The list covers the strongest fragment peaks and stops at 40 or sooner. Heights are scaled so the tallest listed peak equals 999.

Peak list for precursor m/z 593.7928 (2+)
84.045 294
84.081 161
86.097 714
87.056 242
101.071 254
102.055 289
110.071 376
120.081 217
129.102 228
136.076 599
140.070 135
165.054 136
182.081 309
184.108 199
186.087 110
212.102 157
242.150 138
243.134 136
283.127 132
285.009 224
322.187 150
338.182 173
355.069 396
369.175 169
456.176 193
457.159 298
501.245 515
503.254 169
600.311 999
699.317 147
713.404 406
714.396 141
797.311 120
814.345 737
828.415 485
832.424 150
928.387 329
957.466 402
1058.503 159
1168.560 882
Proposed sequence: QTEDIVYRY (confident, 99%)
Molecular formula: C53H79N13O18 | Calculated monoisotopic mass: 1185.5666 Da | Explained intensity: 53% | Taxon: Homo sapiens | Residues the ladder does not order: none
Peak annotations:
m/z 182.08: y1 +Y
m/z 338.18: y2 +R
m/z 501.25: y3 +Y
m/z 600.31: y4 +V
m/z 713.40: y5 +I
m/z 828.42: y6 +D
m/z 957.47: y7 +E
m/z 1058.50: y8 +T
m/z 503.25: b8^2
m/z 212.10: b2-18
m/z 456.18: b4-18
m/z 457.16: b4-17
m/z 101.07: a1
m/z 84.05: imm. E-18
m/z 86.10: imm. L/I
m/z 102.06: imm. E
m/z 136.08: imm. Y

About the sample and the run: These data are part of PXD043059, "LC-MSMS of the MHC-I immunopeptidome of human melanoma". The sample was sourced from Homo sapiens. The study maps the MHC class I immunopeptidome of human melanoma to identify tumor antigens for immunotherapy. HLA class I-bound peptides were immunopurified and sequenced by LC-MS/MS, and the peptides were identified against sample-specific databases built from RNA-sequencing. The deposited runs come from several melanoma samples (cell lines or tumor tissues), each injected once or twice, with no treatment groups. Experimental condition: extract: MHC class I immunoprecipitated peptides. These peptides were analyzed without prior protease digestion. Recorded on orbitrap.